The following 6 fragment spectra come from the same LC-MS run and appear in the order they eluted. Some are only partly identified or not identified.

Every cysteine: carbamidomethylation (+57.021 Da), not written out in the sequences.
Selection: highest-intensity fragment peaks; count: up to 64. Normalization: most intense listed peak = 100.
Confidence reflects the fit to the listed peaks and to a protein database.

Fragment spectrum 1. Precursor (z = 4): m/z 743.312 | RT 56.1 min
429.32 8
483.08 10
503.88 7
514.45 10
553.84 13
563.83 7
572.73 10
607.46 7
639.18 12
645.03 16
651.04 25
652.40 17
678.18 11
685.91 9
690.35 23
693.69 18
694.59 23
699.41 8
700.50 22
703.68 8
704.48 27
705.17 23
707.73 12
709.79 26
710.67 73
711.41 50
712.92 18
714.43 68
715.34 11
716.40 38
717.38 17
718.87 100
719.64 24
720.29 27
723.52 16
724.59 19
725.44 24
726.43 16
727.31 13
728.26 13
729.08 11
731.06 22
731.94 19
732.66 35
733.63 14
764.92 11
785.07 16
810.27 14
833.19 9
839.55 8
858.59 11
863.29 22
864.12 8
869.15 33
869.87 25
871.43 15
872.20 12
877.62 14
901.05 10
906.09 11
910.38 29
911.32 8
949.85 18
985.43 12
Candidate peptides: none found
Precursor neutral mass: 2969.219 Da

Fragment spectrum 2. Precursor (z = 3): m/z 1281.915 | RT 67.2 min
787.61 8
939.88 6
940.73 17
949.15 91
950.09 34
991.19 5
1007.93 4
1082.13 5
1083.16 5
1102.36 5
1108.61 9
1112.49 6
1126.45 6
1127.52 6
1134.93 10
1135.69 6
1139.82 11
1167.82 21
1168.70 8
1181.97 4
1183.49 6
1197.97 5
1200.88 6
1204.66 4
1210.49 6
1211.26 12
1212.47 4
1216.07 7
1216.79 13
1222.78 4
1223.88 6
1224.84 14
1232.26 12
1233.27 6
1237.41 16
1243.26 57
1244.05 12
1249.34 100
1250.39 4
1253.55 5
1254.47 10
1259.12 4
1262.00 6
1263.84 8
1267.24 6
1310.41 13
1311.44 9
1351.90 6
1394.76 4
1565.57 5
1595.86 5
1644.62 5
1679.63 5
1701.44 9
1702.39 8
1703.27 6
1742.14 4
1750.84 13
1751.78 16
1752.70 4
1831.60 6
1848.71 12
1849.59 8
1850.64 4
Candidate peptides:
1. ATAVPDS(ph)LCKTPEDISTPPEGTKPCLQT(ph)PVTSER isolated at M+1 (speculative)
2. ATAVPDSLCKT(ph)PEDISTPPEGTKPCLQT(ph)PVTSER isolated at M+1 (speculative)
3. ATAVPDS(ph)LCKTPEDISTPPEGTKPCLQTPVTS(ph)ER isolated at M+1 (speculative)
4. ATAVPDS(ph)LCKTPEDIST(ph)PPEGTKPCLQTPVTSER isolated at M+1 (speculative)
Precursor neutral mass: 3842.723 Da (M+1 peak)
Ion assignments (top candidate): 1249.34 [p-H3PO4^3] | 1167.82 [y30^3] | 940.73 [y16^2] | 1750.84 [y30^2] | 1310.41 [y23^2] | 1848.71 [b17-H2O] | 1139.82 [y20^2] | 1849.59 [b17-H2O 13C] | 939.88 [y17-H3PO4^2] | 1126.45 [b11-H3PO4] | 1083.16 [y19^2] | 1565.57 [b14] | 1595.86 [y28-H3PO4^2]

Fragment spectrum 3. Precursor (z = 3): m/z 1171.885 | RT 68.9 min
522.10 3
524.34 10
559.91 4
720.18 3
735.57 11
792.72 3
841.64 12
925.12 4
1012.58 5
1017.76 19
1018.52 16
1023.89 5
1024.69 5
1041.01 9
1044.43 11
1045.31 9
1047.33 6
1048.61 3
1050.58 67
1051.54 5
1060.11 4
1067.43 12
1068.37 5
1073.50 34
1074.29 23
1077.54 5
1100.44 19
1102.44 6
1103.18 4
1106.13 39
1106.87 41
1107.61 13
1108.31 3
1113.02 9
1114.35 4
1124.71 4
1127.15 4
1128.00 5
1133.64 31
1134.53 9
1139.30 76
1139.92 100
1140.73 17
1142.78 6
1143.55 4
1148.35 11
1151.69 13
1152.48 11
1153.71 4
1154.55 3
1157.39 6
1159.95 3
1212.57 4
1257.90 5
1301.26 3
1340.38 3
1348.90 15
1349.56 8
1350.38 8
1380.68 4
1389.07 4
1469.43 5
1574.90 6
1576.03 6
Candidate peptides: none found
Precursor neutral mass: 3512.633 Da

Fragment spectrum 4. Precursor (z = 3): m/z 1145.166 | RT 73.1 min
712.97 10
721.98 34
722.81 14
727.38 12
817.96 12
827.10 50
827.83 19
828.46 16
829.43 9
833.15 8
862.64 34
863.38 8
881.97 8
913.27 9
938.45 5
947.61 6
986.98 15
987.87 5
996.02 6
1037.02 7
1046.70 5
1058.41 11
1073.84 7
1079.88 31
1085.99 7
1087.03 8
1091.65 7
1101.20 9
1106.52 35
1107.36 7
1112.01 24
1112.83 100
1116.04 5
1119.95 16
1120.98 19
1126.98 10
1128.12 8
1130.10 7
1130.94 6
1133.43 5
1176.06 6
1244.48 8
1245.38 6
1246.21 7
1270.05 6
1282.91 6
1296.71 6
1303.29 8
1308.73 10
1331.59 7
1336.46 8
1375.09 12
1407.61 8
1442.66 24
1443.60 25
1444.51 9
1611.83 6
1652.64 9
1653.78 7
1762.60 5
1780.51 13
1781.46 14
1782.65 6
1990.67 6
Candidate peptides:
1. LDGETAS(ph)DSES(ph)RAETAPLPTSVDDTPEVLNR isolated at M+1 (speculative)
2. LDGETAS(ph)DS(ph)ESRAETAPLPTSVDDTPEVLNR isolated at M+1 (speculative)
3. LDGET(ph)ASDSES(ph)RAETAPLPTSVDDTPEVLNR isolated at M+1 (speculative)
4. LDGET(ph)ASDS(ph)ESRAETAPLPTSVDDTPEVLNR isolated at M+1 (speculative)
Precursor neutral mass: 3432.476 Da (M+1 peak)
Ion assignments (top candidate): 827.10 [y15^2] | 721.98 [y13^2] | 862.64 [y16^2] | 1443.60 [y13 13C] | 1442.66 [y13] | 828.46 [y7] | 986.98 [b18-H2O^2] | 1781.46 [b16 13C] | 1780.51 [b16] | 1375.09 [y25-H3PO4^2] | 727.38 [y6] | 817.96 [y15-H2O^2] | 1058.41 [y9] | 829.43 [y7 13C] | 913.27 [y17^2] | 1244.48 [y11] | 881.97 [b16-H2O^2] | 1085.99 [b20-H2O^2] | 1990.67 [b18] | 1762.60 [b16-H2O]

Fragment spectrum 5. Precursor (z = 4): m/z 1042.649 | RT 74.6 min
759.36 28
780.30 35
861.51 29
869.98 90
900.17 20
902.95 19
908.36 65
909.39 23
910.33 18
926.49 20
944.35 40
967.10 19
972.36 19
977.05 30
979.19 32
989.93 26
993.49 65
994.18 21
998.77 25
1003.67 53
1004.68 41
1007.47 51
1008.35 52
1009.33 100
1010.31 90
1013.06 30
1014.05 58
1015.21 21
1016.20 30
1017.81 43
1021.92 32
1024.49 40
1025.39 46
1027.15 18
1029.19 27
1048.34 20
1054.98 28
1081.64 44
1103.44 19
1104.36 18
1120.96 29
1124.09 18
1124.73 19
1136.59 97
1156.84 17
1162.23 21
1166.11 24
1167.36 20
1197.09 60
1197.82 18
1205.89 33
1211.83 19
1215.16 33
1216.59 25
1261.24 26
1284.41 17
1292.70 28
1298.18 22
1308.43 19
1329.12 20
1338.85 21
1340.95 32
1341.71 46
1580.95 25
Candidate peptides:
1. RCDVQEDSEGS(ph)ETDDNKDST(ph)PFEDN(deam)EVQDEFLEK (speculative)
2. RCDVQEDSEGS(ph)ETDDNKDST(ph)PFEDNEVQDEFLEK isolated at M+1 (speculative)
3. RCDVQEDS(ph)EGSETDDNKDST(ph)PFEDNEVQDEFLEK isolated at M+1 (speculative)
4. RCDVQEDS(ph)EGS(ph)ETDDNKDSTPFEDNEVQDEFLEK isolated at M+1 (speculative)
Precursor neutral mass: 4166.567 Da
Ion assignments (top candidate): 1136.59 [y9] | 908.36 [y7] | 1007.47 [y8] | 780.30 [y6] | 1215.16 [b20^2] | 1013.06 [y17-H3PO4^2] | 1166.11 [b20-H3PO4^2] | 909.39 [y7 13C] | 1298.18 [y21^2] | 972.36 [b8-H2O]

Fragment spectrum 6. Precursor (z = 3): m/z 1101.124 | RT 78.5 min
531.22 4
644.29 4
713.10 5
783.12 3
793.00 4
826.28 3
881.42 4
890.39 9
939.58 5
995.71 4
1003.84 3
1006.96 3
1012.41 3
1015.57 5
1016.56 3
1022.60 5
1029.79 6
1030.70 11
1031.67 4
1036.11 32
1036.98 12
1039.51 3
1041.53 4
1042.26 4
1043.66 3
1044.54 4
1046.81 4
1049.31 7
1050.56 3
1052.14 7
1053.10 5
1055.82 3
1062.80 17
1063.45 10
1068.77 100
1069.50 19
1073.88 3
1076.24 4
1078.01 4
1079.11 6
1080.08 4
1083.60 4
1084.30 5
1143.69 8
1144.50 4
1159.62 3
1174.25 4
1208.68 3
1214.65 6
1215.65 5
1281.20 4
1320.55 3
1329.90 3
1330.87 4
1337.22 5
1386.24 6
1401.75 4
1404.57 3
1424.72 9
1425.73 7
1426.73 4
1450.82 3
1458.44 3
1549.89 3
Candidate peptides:
1. S(ph)VVNS(ph)PHHSTQS(ph)DTCPLAQEEILEINR (speculative)
2. S(ph)VVNS(ph)PHHS(ph)TQSDTCPLAQEEILEINR (speculative)
3. S(ph)VVNS(ph)PHHST(ph)QSDTCPLAQEEILEINR (speculative)
4. SVVNS(ph)PHHS(ph)TQS(ph)DTCPLAQEEILEINR (speculative)
Precursor neutral mass: 3300.350 Da
Ion assignments (top candidate): 1068.77 [p-H3PO4^3] | 1030.70 [b18-H3PO4^2] | 890.39 [b15-H3PO4^2] | 1424.72 [y12] | 1143.69 [y9] | 1425.73 [y12 13C] | 1386.24 [b23^2] | 1214.65 [y10] | 1215.65 [y10 13C] | 1015.57 [y8] | 1337.22 [b23-H3PO4^2] | 644.29 [y5] | 1401.75 [b24-H3PO4^2] | 995.71 [b17-H3PO4^2] | 793.00 [y13^2] | 531.22 [y4] | 1044.54 [b17^2] | 1144.50 [y9 13C] | 881.42 [b7] | 1450.82 [b24^2] | 1159.62 [b20-H3PO4^2] | 1016.56 [y8 13C] | 1208.68 [b20^2] | 1458.44 [b25-H3PO4^2]

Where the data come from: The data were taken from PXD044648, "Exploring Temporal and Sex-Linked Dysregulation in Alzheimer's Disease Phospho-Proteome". The analysed material came from Mus musculus. Global hippocampal phosphoproteome profiling of the 5XFAD familial Alzheimer's disease mouse model versus wild-type mice across three ages (three, six and nine months) with equal numbers of males and females. These runs belong to the nine-month time point. Protease: trypsin. MS instrument: LTQ Orbitrap Elite | fragmentation: CID. Low-resolution MS/MS; allow 0.5 m/z on fragment masses.